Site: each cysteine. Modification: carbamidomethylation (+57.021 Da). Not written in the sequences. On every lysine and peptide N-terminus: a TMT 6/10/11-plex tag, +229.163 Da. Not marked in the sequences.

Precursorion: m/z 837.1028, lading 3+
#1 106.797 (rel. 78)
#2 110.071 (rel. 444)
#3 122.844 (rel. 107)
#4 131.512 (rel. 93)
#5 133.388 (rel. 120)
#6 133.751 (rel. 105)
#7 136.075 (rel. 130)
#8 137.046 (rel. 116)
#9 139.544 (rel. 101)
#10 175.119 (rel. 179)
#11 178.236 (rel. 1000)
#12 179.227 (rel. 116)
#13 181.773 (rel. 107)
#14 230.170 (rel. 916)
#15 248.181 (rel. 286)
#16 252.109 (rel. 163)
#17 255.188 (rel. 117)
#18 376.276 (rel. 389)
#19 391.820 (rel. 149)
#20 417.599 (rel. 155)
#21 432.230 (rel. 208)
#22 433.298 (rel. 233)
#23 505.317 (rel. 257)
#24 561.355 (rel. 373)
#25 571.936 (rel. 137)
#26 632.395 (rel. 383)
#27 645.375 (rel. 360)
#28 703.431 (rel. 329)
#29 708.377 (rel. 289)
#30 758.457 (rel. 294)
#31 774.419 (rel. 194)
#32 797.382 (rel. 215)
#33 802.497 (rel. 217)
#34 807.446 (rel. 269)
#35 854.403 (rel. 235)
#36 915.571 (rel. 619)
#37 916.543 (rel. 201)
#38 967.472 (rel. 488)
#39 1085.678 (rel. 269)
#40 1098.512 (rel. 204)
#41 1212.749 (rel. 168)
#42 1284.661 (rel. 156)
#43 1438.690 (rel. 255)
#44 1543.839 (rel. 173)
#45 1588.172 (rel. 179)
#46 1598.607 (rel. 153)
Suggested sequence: SDIYVCMISSAHNVAAQGK
Assignment confidence: 99%
Modified residues: only the fixed ones
Chemical formula: C102[13C]8H179N27[15N]2O33S2
Calculated monoisotopic mass: 2508.2871 Da
Precursor mass error: -0.2 ppm
Matched intensity: 51%
Backbone bonds with an ion: 12 of 18
Protein match: Rab GDP dissociation inhibitor (GDI2, A0ABI7Y7N5)
Organism: Felis catus
Peak labels: 376.276 [y1] | 433.298 [y2] | 561.355 [y3] | 632.395 [y4] | 703.431 [y5] | 802.497 [y6] | 916.543 [y7] | 432.230 [b2] | 708.377 [b4] | 807.446 [b5] | 967.472 [b6] | 1098.512 [b7] | 797.382 [b12^2] | 854.403 [b13^2] | 1438.690 [b11-H2O] | 252.109 [internal-HN] | 110.071 [Imm-H] | 136.075 [Imm-Y] | 230.170 [intact tag]

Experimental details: The sample was obtained from Felis catus. The sample: material: kidney medulla. Digestion of the proteins employed trypsin. Source instrument: Orbitrap Fusion Lumos.